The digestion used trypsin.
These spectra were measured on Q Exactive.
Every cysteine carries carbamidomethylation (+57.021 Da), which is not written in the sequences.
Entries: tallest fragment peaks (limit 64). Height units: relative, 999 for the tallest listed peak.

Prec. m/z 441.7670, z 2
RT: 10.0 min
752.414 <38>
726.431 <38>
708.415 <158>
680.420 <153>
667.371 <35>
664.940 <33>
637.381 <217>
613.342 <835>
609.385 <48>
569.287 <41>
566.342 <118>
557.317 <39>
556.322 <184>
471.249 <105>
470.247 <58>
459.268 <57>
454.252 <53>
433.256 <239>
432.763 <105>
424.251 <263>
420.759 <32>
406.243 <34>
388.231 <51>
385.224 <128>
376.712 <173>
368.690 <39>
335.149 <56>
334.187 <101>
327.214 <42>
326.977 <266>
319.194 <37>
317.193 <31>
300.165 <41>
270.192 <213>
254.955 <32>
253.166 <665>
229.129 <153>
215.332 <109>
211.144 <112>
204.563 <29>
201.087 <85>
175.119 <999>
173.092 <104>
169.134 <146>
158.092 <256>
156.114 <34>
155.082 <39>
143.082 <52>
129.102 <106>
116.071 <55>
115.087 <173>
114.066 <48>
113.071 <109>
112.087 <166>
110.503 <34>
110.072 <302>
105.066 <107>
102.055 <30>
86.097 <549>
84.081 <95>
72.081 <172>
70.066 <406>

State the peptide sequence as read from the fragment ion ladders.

Precursor record: m/z 441.7670 | charge 2+ | neutral mass 881.519 Da.

y ladder from the C-terminus, baseline water + proton = 19.018:
y1 175.119: +156.101 = R
y3 317.193: +142.074 = maybe A + A
y4 388.231: +71.038 = A
y5 459.268: +71.037 = A
y6 556.322: +97.054 = P
y7 613.342: +57.020 = G
Last y -> MH+ (whole peptide): 269.18 = a gap that fits L/I + R (order open)

Start at 1.007 (a proton) and follow the b series from the N-terminus:
b2 270.192: +269.185 = a gap that fits L/I + R (order open)
b3 327.214: +57.022 = G
b(n) 566.342: +239.128 = a stretch that the mass alone does not identify
b(n) 637.381: +71.039 = A
b(n) 708.415: +71.034 = A
MH+ less water exceeds the last b ion by 156.10, corresponding to R

Partial sequence: [269.185]GPAAAAR.

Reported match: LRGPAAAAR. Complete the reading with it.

LR accounts for the 269.185 gap (calc. 269.185).
The whole peptide comes to 881.520 Da, against 881.519 measured.

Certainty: high, 99%
Peaks accounted for: y1 175.119; y3 317.193; y4 388.231; y5 459.268; y6 556.322; y7 613.342; y8(2+) 385.224; b2 270.192; b3 327.214; b6 566.342; b7 637.381; b7(2+) 319.194; b8 708.415; y1-17 158.092; y2-17 229.129; y3-17 300.165; y8-17 752.414; y8-17(2+) 376.712; b2-17 253.166; a7 609.385; a8 680.420; prec-18(2+) 432.763; prec-17(2+) 433.256; int. AA-28 115.087; int. AA 143.082; int. GP 155.082; imm P 70.066; imm L/I 86.097; imm R-17 112.087